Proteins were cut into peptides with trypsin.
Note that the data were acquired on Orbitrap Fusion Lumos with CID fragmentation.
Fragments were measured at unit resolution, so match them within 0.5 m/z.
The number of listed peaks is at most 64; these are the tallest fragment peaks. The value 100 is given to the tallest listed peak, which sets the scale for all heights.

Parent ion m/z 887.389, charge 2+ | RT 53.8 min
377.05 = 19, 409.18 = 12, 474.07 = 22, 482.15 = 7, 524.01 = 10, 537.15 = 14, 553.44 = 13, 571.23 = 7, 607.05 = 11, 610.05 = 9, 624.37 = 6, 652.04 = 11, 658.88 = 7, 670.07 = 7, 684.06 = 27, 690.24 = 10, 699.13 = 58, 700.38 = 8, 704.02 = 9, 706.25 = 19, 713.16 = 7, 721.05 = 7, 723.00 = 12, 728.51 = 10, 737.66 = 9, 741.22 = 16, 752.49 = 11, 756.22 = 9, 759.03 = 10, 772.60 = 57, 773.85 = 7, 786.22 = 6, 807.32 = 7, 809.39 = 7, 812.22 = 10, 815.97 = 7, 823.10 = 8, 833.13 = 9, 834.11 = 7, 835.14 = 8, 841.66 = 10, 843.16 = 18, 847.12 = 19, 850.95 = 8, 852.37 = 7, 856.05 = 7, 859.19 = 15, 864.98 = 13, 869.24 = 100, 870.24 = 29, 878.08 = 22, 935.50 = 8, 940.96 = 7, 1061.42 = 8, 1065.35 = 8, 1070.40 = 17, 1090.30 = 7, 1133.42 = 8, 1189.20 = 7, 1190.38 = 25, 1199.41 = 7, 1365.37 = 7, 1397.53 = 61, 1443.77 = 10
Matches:
#1 NDFPTEEEQFQAYR | very strong
Modified residues: none | Chemical formula: C78H108N20O28 | Theoretical neutral mass: 1772.7642 Da | Cleavages seen: 10 of 13 | Measured neutral mass: 1772.763 Da
Annotated peaks:
y11 1397.53
y11^2 699.13
y12^2 772.60
b4 474.07
b3 377.05
y8 1070.40
y4 537.15
y3 409.18
y11-H2O^2 690.24
y6 812.22
b7 833.13
b9 1090.30
y9 1199.41
b11 1365.37